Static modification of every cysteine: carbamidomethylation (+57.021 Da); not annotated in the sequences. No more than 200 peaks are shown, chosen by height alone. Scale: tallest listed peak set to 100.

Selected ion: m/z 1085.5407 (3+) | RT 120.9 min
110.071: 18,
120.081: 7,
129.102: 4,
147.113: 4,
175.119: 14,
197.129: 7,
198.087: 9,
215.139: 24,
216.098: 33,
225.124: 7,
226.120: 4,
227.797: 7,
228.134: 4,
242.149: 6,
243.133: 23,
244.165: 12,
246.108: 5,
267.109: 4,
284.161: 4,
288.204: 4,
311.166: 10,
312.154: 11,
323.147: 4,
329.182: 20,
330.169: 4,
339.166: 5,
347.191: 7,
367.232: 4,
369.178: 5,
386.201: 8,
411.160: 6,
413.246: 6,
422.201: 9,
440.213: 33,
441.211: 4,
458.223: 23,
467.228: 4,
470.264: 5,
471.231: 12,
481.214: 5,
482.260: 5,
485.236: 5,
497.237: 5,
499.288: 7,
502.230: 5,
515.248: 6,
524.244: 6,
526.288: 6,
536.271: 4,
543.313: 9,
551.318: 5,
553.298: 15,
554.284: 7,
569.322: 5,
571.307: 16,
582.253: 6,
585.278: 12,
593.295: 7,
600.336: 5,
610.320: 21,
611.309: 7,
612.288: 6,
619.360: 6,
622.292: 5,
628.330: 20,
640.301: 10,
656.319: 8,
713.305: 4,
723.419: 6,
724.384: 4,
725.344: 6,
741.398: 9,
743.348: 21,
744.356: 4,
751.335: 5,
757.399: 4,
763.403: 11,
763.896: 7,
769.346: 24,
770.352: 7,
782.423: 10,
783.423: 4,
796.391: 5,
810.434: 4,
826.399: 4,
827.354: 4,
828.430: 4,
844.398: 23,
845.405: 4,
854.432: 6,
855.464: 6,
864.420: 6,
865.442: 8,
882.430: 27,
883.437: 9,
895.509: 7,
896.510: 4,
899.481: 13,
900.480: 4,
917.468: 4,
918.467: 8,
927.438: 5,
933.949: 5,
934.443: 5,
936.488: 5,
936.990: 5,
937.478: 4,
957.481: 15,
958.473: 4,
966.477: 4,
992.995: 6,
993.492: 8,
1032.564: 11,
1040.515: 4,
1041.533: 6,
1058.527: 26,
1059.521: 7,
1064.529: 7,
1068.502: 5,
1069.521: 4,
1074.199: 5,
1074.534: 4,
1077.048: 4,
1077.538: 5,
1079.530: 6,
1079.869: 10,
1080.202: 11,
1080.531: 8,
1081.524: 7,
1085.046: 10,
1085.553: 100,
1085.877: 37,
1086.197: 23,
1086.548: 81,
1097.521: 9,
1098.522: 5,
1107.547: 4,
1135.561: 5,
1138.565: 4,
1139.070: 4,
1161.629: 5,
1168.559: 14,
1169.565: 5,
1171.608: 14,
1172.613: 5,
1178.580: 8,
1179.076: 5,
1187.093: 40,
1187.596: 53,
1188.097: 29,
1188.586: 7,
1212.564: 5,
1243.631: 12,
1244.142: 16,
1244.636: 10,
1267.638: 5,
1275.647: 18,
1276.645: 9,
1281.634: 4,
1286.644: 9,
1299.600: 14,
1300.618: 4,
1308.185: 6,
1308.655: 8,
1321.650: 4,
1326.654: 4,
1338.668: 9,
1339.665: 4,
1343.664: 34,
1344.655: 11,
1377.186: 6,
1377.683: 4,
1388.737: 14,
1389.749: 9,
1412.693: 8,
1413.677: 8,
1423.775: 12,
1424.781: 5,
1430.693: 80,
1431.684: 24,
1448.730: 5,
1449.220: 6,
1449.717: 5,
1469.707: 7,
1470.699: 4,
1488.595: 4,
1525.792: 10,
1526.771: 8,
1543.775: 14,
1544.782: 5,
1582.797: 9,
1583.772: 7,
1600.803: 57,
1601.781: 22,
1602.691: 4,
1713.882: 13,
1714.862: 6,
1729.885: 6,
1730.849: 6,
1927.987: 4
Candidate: SGTIGSHELPGAFEAAGFHLNEHLYSMIIR (firm)
Formula: C146H220N40O43S
Precursor error: +0.7 ppm
Bond coverage: 18 of 29
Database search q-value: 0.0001
Species: Mus musculus
Stretches of unproven order: S1-T3, G5-H7, G11-A12, F13-E14, G17-F18, N21-E22, S26-I28
Annotated peaks: y21(2+) 13C 1187.596, y21(2+) 1187.093, y21(2+) 13C2 1188.097, b9 882.430, b8 769.346, int GTIG 329.182, y10 1275.647, immonium H 110.071, y22(2+) 13C 1244.142, y1 175.119, y11 1388.737, y22(2+) 1243.631, y12(2+) 763.403, y8 1032.564, precursor-H2O(3+) 13C2 1080.202, y12 1525.792, b7 640.301, y6 782.423, precursor-H2O(3+) 13C 1079.869, y22(2+) 13C2 1244.636, b9 13C 883.437, y10 13C 1276.645, y11 13C 1389.749, precursor-H2O(3+) 13C3 1080.531, y21-NH3(2+) 1178.580, y14(2+) 865.442, y7 895.509, immonium F 120.081, b12(2+) 554.284, b8 13C 770.352, y14 1729.885, b9-H2O 864.420, precursor-H2O(3+) 1079.530, int GSHE 411.160, y26(2+) 13C 1449.220, a9 854.432, y5 619.360, y16(2+) 936.488, b19(2+) 933.949, b8-H2O 751.335, b7-H2O 622.292, y26(2+) 13C2 1449.717, b19(2+) 13C 934.443, int PGAFE 502.230, b6-H2O 485.236, b3 246.108, y21-NH3(2+) 13C 1179.076, y16(2+) 13C 936.990, y26(2+) 1448.730, b12 1107.547, y6 13C 783.423, y20(2+) 1138.565, y13-NH3(2+) 828.430, y20(2+) 13C 1139.070, y2 288.204, y7 13C 896.510, int PGA 226.120, int SHEL 467.228
Probably co-isolated: EISQLGISGDITLTSANHAMI (2+, m/z 1086.05): b2 243.133, b3 330.169, b4 458.223, b5 571.307, y5 585.278, b6 628.330, y6 656.319, y7 743.348, y8 844.398, y9 957.481, y10 1058.527, y11 1171.608, y12 1286.644, y13 1343.664, y14 1430.693, y15 1543.775, y16 1600.803, y17 1713.882

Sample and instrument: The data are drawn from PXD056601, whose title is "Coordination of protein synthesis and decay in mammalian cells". The sample analysed here came from Mus musculus. Protein digestion was performed with trypsin. MS instrument: Orbitrap Exploris 480 | fragmentation: HCD.